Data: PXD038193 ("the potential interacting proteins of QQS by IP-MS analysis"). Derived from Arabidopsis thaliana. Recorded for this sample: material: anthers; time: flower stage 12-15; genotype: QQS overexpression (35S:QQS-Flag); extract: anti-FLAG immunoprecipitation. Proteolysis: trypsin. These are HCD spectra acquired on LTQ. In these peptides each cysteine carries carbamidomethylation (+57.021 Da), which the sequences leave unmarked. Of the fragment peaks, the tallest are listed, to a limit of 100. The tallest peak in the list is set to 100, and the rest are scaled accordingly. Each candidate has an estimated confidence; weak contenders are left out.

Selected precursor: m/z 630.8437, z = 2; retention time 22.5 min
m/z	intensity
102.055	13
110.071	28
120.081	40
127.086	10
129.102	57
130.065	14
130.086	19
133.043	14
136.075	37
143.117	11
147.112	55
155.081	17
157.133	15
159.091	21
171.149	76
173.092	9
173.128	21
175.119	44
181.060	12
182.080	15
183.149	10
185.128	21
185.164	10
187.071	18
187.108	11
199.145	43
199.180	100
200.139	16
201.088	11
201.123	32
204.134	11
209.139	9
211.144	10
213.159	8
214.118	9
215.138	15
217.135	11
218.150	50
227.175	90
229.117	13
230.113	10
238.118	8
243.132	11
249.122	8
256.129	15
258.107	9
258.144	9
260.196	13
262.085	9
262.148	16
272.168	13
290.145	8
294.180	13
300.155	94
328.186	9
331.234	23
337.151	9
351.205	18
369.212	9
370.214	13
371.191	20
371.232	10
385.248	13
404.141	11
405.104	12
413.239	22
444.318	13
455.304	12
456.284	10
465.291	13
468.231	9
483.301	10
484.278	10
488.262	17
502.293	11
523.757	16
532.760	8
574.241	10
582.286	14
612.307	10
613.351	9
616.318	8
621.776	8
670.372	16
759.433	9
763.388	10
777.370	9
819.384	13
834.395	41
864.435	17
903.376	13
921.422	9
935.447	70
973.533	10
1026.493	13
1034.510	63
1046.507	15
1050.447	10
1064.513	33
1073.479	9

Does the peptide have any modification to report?
No.

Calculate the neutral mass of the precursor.
The m/z less the proton mass (1.00728), all multiplied by 2, is 1259.673 Da.

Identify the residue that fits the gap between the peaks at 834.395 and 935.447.
They sit 101.052 apart, and that matches threonine (T) (residue mass 101.048).

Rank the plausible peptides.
{"IIVTGGSLEESR": 0.99}

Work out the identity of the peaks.
- y1, 175.119
- y2, 262.148
- y7, 777.370
- y8, 834.395
- y9, 935.447
- y9^2, 468.231
- y10, 1034.510
- b2, 227.175
- a2, 199.180
- int. VTG, 258.144
- Imm-E, 102.055